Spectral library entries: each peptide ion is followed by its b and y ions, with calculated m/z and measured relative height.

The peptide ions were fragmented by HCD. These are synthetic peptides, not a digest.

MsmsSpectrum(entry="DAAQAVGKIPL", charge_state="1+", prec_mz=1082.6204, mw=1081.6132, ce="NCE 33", m_z=[187.071, 229.155, 258.108, 342.239, 386.167, 457.204, 470.334, 527.355, 556.273, 613.294, 741.389, 854.473, 951.526], RelativeIntensity=[80, 190, 150, 20, 290, 999, 20, 40, 450, 170, 110, 899, 20], assignment=["b2", "y2", "b3", "y3", "b4", "b5", "y4", "y5", "b6", "b7", "b8", "b9", "b10"])

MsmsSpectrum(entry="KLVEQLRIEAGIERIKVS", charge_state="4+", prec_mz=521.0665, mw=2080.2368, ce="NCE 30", m_z=[106.050, 205.118, 495.303, 581.004, 614.027, 619.367, 626.383, 651.721, 659.405, 818.481, 871.002], RelativeIntensity=[230, 77, 154, 154, 999, 77, 384, 845, 230, 154, 230], assignment=["y1", "y2", "y13+++", "y15+++", "y16+++", "b11++", "b16+++", "y17+++", "b17+++", "b14++", "y15++"])

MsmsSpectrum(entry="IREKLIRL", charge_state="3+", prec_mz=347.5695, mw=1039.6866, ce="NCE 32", m_z=[132.102, 264.169, 270.192, 288.203, 320.711, 401.287, 464.309, 514.371, 527.330, 640.414, 642.466, 771.509], RelativeIntensity=[40, 20, 200, 589, 80, 999, 190, 370, 350, 40, 20, 20], assignment=["y1", "b4++", "b2", "y2", "b5++", "y3", "y7++", "y4", "b4", "b5", "y5", "y6"])

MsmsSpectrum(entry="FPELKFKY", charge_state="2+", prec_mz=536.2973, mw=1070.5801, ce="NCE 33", m_z=[182.081, 245.128, 310.176, 374.171, 414.237, 445.760, 457.245, 462.763, 487.255, 585.340, 615.350, 698.424, 762.419, 827.466, 890.513, 924.519], RelativeIntensity=[150, 70, 80, 60, 10, 60, 60, 999, 20, 90, 110, 160, 30, 210, 10, 150], assignment=["y1", "b2", "y2", "b3", "y6++", "b7++", "y3", "y7++", "b4", "y4", "b5", "y5", "b6", "y6", "b7", "y7"])

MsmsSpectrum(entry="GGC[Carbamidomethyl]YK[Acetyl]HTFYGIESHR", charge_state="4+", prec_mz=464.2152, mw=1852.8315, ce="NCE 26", m_z=[115.050, 156.593, 175.119, 200.109, 264.630, 275.081, 312.178, 321.172, 349.683, 399.210, 416.204, 431.214, 472.905, 497.216, 504.749, 527.260, 528.253, 555.272, 578.748, 607.258, 623.802, 641.337, 698.358, 708.855, 861.421, 993.425, 1008.490, 1156.488, 1213.510], RelativeIntensity=[250, 20, 110, 180, 100, 180, 120, 90, 130, 569, 80, 410, 220, 50, 70, 539, 999, 80, 40, 130, 180, 130, 450, 80, 200, 20, 20, 20, 80], assignment=["b2", "y2++", "y1", "y3++", "y4++", "b3", "y2", "y5++", "y6++", "y3", "y10+++", "y7++", "y11+++", "b8++", "y8++", "y12+++", "y4", "y9++", "b9++", "b10++", "y10++", "y5", "y6", "y11++", "y7", "b8", "y8", "b9", "b10"])

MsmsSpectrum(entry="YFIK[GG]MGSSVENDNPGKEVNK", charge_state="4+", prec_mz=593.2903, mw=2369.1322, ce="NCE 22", m_z=[147.113, 261.156, 311.139, 333.684, 386.222, 424.223, 427.715, 443.243, 448.225, 471.231, 477.235, 500.757, 506.246, 557.778, 564.281, 568.933, 622.299, 649.646, 666.361, 671.833, 687.341, 715.350, 736.364, 758.866, 771.436, 787.376, 797.401, 852.896, 854.423, 941.455, 1028.487], RelativeIntensity=[30, 10, 300, 20, 20, 40, 10, 20, 50, 30, 40, 20, 50, 120, 50, 50, 500, 320, 60, 180, 999, 230, 180, 100, 20, 210, 40, 110, 30, 20, 30], assignment=["y1", "y2", "b2", "b4++", "y7++", "b3", "b6++", "y8++", "y12+++", "b7++", "y13+++", "y9++", "y14+++", "y10++", "b9++", "y16+++", "y11++", "y17+++", "b4", "y12++", "y18+++", "y13++", "y19+++", "y14++", "y7", "y15++", "b5", "y16++", "b6", "b7", "b8"])

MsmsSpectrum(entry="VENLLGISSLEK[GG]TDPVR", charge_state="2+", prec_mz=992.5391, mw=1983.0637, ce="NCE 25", m_z=[175.119, 229.118, 343.161, 371.240, 456.245, 486.267, 569.329, 587.315, 626.351, 739.435, 764.920, 821.462, 829.453, 878.484, 958.495, 1026.583, 1071.579, 1158.611, 1245.643, 1358.727, 1397.763, 1415.749, 1528.833, 1613.838], RelativeIntensity=[70, 50, 240, 330, 350, 110, 200, 80, 180, 130, 120, 110, 160, 140, 240, 70, 140, 300, 999, 210, 90, 989, 280, 70], assignment=["y1", "b2", "b3", "y3", "b4", "y4", "b5", "y5", "b6", "b7", "y13++", "y14++", "y6", "y15++", "y7", "b10", "y8", "y9", "y10", "y11", "b12", "y12", "y13", "b14"])

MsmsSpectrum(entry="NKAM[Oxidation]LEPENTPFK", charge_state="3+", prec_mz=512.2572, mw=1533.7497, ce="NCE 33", m_z=[147.113, 231.112, 287.655, 294.181, 314.182, 352.176, 391.234, 416.714, 461.218, 492.282, 574.302, 606.325, 703.344, 735.367, 832.420, 961.463], RelativeIntensity=[70, 40, 10, 40, 170, 20, 280, 380, 370, 70, 420, 160, 110, 140, 999, 10], assignment=["y1", "b4++", "b5++", "y2", "b3", "b6++", "y3", "y7++", "b4", "y4", "b5", "y5", "b6", "y6", "y7", "y8"])

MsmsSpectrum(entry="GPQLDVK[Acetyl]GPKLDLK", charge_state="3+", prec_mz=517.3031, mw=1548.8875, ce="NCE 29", m_z=[147.113, 155.081, 260.197, 283.140, 375.224, 385.742, 396.224, 470.795, 488.308, 520.329, 577.843, 610.320, 634.385, 645.856, 698.414, 713.456, 770.477, 940.583, 1039.651, 1154.678], RelativeIntensity=[280, 390, 480, 230, 60, 70, 70, 210, 50, 300, 599, 30, 999, 40, 320, 100, 320, 120, 40, 50], assignment=["y1", "b2", "y2", "b3", "y3", "y7++", "b4", "y8++", "y4", "y9++", "y10++", "b6", "y11++", "b12++", "y12++", "y6", "y7", "y8", "y9", "y10"])

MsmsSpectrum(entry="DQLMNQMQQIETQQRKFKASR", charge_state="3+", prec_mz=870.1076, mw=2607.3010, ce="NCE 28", m_z=[175.119, 244.093, 357.177, 488.217, 625.360, 689.881, 746.423, 810.452, 874.482, 940.002, 1004.031, 1061.053, 1126.573, 1183.115], RelativeIntensity=[194, 989, 550, 71, 102, 214, 173, 326, 500, 775, 357, 999, 877, 469], assignment=["y1", "b2", "b3", "b4", "y10++", "y11++", "y12++", "y13++", "y14++", "y15++", "y16++", "y17++", "y18++", "y19++"])